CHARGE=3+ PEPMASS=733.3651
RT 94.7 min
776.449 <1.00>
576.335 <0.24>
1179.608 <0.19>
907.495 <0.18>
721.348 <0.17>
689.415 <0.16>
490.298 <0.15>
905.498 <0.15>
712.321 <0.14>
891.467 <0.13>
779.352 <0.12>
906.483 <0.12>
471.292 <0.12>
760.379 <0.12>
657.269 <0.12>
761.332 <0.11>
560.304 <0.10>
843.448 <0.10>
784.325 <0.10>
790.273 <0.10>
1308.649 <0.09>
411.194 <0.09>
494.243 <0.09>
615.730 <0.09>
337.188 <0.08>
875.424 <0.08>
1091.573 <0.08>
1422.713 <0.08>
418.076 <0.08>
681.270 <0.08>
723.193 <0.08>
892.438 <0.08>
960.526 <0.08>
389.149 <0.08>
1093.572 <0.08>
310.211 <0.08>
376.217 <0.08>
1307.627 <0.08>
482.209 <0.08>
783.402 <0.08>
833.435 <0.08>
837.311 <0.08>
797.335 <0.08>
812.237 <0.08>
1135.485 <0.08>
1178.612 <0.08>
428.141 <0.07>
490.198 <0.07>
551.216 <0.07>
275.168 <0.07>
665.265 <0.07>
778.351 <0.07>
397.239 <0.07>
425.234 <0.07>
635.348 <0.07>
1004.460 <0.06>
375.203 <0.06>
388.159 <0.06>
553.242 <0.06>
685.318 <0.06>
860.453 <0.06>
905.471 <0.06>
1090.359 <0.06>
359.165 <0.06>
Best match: INLC(+57.02)NYIESWESLSLTQK
Conf.: very high
Modifications: carbamidomethylation on C4
Monoisotopic mass: 2197.0725 Da
Precursor error: +0.4 ppm
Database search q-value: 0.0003
Ion assignments: [(275.17, "y2"), (376.22, "y3"), (471.29, "y4-H2O"), (576.34, "y5"), (689.42, "y6"), (761.33, "b6-NH3"), (776.45, "y7"), (778.35, "b6"), (783.40, "y13-H2O++"), (905.50, "y8"), (1091.57, "y9"), (1178.61, "y10"), (1307.63, "y11")]

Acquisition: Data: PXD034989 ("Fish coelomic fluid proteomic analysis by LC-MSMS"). Protease: trypsin. Measurements were performed with timsTOF Pro as the instrument.